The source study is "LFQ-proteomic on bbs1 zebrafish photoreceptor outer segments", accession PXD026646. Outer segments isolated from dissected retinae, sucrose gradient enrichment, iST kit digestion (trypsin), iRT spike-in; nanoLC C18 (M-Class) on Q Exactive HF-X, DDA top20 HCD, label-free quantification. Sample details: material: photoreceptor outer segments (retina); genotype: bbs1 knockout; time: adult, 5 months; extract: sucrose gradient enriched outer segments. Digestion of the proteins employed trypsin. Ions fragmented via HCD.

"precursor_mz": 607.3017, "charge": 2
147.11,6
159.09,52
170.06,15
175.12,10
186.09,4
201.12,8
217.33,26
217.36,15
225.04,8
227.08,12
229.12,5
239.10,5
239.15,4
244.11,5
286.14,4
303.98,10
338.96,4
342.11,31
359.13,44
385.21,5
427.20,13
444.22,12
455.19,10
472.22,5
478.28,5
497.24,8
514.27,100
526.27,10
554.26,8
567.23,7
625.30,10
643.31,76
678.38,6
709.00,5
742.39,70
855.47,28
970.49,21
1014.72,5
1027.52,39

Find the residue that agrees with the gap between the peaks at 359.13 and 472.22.
Subtraction gives 113.09, which matches the residue mass of leucine or isoleucine (L/I) (113.08).

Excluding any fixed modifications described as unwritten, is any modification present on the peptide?
Negative.

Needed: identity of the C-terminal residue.
That is arginine (R).

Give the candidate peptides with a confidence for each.
WGDLVEPQNR
Probability: 0.99

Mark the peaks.
mz,ion
175.12,y1 +R
514.27,y4 +PQN
643.31,y5 +E
742.39,y6 +V
855.47,y7 +L
970.49,y8 +D
1027.52,y9 +G
359.13,b3 +WGD
472.22,b4 +L
497.24,y4-NH3
625.30,y5-H2O
444.22,a4
201.12,int. DL-CO
229.12,int. DL
385.21,int. GDLV
159.09,imm(W)

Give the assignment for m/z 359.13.
Peak m/z 359.13 -> b3: the first 3 residues (WGD), charge 1+.

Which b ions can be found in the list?
b3 and b4.

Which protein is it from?
2-oxoadipate dehydrogenase complex component E1 (dhtkd1, Q5PRA2), residues 510 to 519.